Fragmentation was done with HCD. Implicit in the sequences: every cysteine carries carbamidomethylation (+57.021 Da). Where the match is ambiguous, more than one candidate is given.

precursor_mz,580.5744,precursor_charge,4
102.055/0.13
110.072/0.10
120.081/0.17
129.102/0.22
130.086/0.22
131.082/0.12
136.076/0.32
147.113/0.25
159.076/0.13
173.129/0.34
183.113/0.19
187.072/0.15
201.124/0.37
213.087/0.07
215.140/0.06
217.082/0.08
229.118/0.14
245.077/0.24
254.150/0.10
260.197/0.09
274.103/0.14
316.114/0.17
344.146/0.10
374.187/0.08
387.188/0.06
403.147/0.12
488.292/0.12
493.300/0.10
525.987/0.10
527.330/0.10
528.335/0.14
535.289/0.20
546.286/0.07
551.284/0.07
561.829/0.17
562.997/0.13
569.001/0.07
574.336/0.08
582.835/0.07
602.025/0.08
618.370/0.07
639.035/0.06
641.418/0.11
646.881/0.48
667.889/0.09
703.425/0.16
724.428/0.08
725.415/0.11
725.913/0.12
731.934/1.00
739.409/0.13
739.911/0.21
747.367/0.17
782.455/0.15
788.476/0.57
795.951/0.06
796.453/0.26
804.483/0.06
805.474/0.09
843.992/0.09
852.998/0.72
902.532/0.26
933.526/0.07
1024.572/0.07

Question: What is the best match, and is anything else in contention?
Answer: LSADEVELGLGIHGEAGVRRIK (secure)

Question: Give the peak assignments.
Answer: y1 at 147.113; y2 at 260.197; y9^2 at 493.300; y10^2 at 561.829; y11^2 at 618.370; y12^2 at 646.881; y13^2 at 703.425; y14^2 at 731.934; y14^3 at 488.292; y15^2 at 788.476; y15^3 at 525.987; y16^2 at 852.998; y16^3 at 569.001; y17^2 at 902.532; y17^3 at 602.025; y19^2 at 1024.572; b2 at 201.124; b4 at 387.188; y1-H2O at 129.102; y1-NH3 at 130.086; y16-H2O^2 at 843.992; b2-H2O at 183.113; b3-H2O at 254.150; a2 at 173.129; internal SA-CO at 131.082; internal SA at 159.076; internal AD at 187.072; internal DE-CO at 217.082; internal EV at 229.118; internal DE at 245.077; internal SAD at 274.103; internal ADE at 316.114; internal DEV at 344.146; internal SADE at 403.147; Imm-E at 102.055; Imm-H at 110.072

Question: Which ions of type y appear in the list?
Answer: y1, y2, y9, y10, y11, y12, y13, y14, y15, y16, y17 and y19.

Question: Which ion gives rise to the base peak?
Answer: The peak at m/z 731.934 belongs to y14^2, i.e. the last 14 residues (GLGIHGEAGVRRIK), charge 2+.

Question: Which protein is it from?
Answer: Triokinase/FMN cyclase (TKFC, Q3LXA3), residues 209 to 230.